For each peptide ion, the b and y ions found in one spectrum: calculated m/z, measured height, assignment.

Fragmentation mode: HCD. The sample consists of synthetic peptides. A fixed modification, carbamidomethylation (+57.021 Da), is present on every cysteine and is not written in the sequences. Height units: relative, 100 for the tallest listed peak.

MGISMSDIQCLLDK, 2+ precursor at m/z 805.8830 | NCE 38
(147.113,32) = y1;(189.069,100) = b2;(262.140,49) = y2;(302.153,34) = b3;(375.224,39) = y3;
(389.185,17) = b4;(488.308,30) = y4;(648.339,59) = y5;(722.285,8) = b7;(776.397,37) = y6;
(889.481,31) = y7;(1004.508,21) = y8;(1091.540,57) = y9;(1222.581,22) = y10;(1309.613,34) = y11

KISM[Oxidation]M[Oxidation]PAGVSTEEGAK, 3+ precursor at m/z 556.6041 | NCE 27
(147.113,2) = y1;(218.150,1) = y2;(238.631,2) = b4^2;(242.186,2) = b2;(275.171,6) = y3;
(312.148,55) = b5^2;(317.656,2) = y6^2;(329.218,1) = b3;(360.675,15) = b6^2;(361.172,11) = y7^2;
(396.193,17) = b7^2;(404.214,7) = y4;(410.706,3) = y8^2;(424.704,15) = b8^2;(439.217,1) = y9^2;
(474.238,7) = b9^2;(474.735,2) = y10^2;(476.254,13) = b4;(517.754,5) = b10^2;(523.262,10) = y11^2;
(533.257,12) = y5;(596.779,2) = y12^2;(623.289,67) = b5;(632.799,1) = b12^2;(634.304,22) = y6;
(670.297,1) = y13^2;(713.813,1) = y14^2;(721.336,100) = y7;(791.379,14) = b7;(820.405,13) = y8;
(848.400,37) = b8;(877.426,100) = y9;(947.469,9) = b9;(948.463,8) = y10;(1034.501,1) = b10;
(1045.516,5) = y11;(1192.551,1) = y12

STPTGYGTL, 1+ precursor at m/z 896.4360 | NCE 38
(132.102,39) = y1;(189.087,27) = b2;(233.150,100) = y2;(290.171,37) = y3;(510.256,7) = y5;
(611.304,10) = y6;(708.356,63) = y7

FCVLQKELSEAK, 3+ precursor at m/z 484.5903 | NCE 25
(147.113,5) = y1;(217.616,1) = y4^2;(218.150,21) = y2;(308.106,31) = b2;(347.193,2) = y3;
(388.710,1) = b6^2;(402.727,6) = y7^2;(407.175,13) = b3;(434.225,14) = y4;(453.231,6) = b7^2;
(466.756,7) = y8^2;(509.773,2) = b8^2;(520.259,5) = b4;(523.298,30) = y9^2;(547.309,15) = y5;
(553.289,1) = b9^2;(572.832,100) = y10^2;(617.810,2) = b10^2;(648.317,4) = b5;(652.848,76) = y11^2;
(676.351,15) = y6;(776.412,1) = b6;(804.446,9) = y7;(905.455,3) = b7;(932.505,4) = y8;
(1018.539,1) = b8;(1045.589,2) = y9;(1105.571,1) = b9